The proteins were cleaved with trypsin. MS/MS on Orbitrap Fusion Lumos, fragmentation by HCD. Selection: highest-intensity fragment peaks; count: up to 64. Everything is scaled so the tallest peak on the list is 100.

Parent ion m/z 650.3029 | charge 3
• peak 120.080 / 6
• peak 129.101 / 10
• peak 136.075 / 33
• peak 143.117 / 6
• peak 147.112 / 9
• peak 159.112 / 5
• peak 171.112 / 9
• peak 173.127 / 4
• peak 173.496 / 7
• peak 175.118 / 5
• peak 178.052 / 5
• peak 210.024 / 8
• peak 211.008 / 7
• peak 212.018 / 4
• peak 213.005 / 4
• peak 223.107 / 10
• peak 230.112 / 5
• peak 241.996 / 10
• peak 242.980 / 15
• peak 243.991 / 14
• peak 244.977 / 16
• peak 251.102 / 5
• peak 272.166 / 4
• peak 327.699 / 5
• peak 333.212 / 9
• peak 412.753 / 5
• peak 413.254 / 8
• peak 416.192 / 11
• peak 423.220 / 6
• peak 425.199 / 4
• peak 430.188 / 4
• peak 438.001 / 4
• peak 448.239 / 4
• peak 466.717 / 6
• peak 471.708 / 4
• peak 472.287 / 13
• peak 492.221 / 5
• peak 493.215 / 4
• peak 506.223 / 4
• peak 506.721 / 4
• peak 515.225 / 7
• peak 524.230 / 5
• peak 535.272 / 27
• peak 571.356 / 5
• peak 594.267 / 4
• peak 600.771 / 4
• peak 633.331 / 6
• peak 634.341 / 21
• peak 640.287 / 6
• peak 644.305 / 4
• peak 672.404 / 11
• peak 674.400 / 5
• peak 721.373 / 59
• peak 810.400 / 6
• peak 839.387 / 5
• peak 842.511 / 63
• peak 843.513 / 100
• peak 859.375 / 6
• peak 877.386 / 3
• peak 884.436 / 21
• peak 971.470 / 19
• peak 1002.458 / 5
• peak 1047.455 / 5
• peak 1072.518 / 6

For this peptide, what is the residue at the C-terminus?
Lysine, written K.

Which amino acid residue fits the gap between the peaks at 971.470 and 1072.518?
Gap: 101.048 | Match: threonine (T) | Residue mass: 101.048

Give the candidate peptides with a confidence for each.
EDKHFGYTSYSVSN[Deamidated]SVK [98%]

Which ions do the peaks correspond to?
120.08 F immonium | 129.10 y1-H2O | 136.08 Y immonium | 147.11 y1 | 333.21 y3 | 430.19 b7-H2O++ | 448.24 y4 | 492.22 b4-H2O | 524.23 b9-H2O++ | 535.27 y5 | 634.34 y6 | 644.31 precursor-H2O+++ | 721.37 y7 | 859.38 b7-H2O | 877.39 b7 | 884.44 y8 | 971.47 y9 | 1047.46 b9-H2O | 1072.52 y10